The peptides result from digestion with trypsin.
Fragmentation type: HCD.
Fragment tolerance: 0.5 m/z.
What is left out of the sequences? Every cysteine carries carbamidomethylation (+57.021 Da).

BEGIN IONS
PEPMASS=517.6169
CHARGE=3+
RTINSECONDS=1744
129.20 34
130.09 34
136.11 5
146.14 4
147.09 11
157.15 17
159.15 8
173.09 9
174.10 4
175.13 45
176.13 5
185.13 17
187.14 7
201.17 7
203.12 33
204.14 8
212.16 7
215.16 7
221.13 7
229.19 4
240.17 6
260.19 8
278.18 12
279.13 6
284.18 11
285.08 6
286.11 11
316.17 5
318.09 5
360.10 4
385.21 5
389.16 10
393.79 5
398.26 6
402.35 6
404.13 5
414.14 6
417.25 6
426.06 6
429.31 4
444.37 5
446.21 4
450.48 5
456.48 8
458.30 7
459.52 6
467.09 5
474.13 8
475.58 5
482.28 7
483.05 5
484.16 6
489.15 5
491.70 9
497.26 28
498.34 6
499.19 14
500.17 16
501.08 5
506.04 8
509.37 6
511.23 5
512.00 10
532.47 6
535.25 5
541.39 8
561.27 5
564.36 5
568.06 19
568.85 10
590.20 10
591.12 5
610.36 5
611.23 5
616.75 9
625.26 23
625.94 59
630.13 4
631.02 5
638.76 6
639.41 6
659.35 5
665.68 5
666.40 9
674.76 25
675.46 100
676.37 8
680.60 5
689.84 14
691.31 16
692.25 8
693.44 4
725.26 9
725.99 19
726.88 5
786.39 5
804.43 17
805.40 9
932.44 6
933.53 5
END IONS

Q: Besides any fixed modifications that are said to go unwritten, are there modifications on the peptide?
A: No modification to report.

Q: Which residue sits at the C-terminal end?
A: K = lysine.

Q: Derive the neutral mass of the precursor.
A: 1549.829 Da, obtained as 3 × (m/z − 1.00728).

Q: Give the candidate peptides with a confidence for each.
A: TTVDAMKLGVKEMK
ID confidence: 0.99

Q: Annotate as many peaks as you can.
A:
129.20	y1-H2O
130.09	y1-NH3
147.09	y1
175.13	a2
185.13	b2-H2O
203.12	b2
278.18	y2
284.18	b3-H2O
389.16	y3-H2O or a4
535.25	y4
568.06	y10 2+
625.26	y11 2+
674.76	y12 2+
691.31	y6
692.25	y6 13C
725.26	y13 2+
804.43	y7
805.40	y7 13C
932.44	y8
933.53	y8 13C

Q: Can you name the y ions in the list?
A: y1, y2, y4, y6, y7, y8, y10, y11, y12 and y13.

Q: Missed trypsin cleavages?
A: 2 missed, following K7 and K11.